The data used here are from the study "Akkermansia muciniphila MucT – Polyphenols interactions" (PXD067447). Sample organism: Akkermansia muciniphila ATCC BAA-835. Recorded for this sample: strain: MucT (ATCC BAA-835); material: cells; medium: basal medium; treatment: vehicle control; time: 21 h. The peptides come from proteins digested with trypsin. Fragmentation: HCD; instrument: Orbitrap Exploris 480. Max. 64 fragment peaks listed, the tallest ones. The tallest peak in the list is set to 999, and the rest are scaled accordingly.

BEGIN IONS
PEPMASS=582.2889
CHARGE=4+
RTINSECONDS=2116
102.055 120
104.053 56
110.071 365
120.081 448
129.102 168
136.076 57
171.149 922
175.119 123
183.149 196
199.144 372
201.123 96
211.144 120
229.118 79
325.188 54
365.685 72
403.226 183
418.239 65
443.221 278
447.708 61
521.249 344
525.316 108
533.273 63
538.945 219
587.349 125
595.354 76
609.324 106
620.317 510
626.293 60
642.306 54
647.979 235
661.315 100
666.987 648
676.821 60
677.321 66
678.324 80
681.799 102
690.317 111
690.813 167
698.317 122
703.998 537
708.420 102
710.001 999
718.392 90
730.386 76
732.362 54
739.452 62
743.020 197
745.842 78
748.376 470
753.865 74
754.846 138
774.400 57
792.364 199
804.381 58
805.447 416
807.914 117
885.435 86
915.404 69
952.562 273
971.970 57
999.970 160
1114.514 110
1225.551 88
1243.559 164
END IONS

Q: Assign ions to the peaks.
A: 175.119 [y1] | 418.239 [y4] | 521.249 [y5] | 620.317 [y6] | 748.376 [y7] | 885.435 [y8] | 443.221 [y8++] | 807.914 [y14++] | 538.945 [y14+++] | 647.979 [y17+++] | 999.970 [y18++] | 666.987 [y18+++] | 710.001 [y19+++] | 743.020 [y20+++] | 199.144 [b2] | 365.685 [y7-H2O++] | 171.149 [a2] | 201.123 [VE-CO internal] | 229.118 [VE internal] | 102.055 [immonium E] | 104.053 [immonium M] | 110.071 [immonium H]

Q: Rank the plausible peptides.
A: VVEGPDDIRSMLEHQVCGSVR
Chance of being right: 0.99

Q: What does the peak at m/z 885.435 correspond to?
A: The ion y8 accounts for m/z 885.435: the last 8 residues (HQVCGSVR), charge 1+.

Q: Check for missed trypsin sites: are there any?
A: 1, after R9.